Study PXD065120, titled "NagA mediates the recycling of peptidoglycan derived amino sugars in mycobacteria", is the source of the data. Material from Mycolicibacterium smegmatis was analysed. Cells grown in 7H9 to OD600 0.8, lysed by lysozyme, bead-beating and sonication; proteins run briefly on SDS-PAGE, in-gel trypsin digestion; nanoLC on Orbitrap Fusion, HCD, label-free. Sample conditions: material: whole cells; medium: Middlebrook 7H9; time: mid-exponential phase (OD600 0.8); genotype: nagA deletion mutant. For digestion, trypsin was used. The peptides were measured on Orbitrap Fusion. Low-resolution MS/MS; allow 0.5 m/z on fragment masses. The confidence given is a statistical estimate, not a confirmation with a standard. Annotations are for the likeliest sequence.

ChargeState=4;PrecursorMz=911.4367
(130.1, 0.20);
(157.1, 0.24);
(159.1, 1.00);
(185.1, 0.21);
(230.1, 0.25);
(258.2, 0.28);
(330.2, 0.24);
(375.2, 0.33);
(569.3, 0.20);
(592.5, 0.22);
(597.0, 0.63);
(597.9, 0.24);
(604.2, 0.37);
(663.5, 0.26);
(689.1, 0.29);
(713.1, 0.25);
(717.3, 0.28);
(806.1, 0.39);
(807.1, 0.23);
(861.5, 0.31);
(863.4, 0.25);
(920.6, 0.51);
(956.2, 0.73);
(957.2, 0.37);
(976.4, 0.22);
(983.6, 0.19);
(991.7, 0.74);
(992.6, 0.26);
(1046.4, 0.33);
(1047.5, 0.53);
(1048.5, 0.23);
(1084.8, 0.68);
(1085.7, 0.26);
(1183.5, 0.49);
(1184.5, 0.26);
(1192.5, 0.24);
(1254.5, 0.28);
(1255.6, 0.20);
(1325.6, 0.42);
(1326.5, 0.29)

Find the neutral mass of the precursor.
3641.718 Da. Working: subtract the proton mass 1.00728 from the m/z, then multiply by 4.

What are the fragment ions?
375.2  y3
604.2  y6
717.3  y7
1046.4  y10
1183.5  y11
592.5  y11++
1254.5  y12
1325.6  y13
663.5  y13++
713.1  y14++
806.1  y15++
920.6  y17++
956.2  y18++
991.7  y19++
1084.8  y20++
185.1  b2
976.4  b9
1047.5  b10
689.1  b13++
157.1  a2 or y1-H2O
159.1  imm W
1048.5  b10 13C
1184.5  y11 13C
1255.6  y12 13C
1326.5  y13 13C

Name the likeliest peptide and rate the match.
  LAPEHPYPAAVDDVWAATQWVAAHAEELGGDAER	firm

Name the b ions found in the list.
b2, b9, b10 and b13.

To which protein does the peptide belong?
Lipase LipH (MSMEI_2983, I7G175), residues 120 to 153; the same sequence is also encoded elsewhere (other genes: 1).

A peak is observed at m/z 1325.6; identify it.
The annotation at m/z 1325.6 is y13, which stands for the last 13 residues (AAHAEELGGDAER), charge 1+.

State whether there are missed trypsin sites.
Count: 0.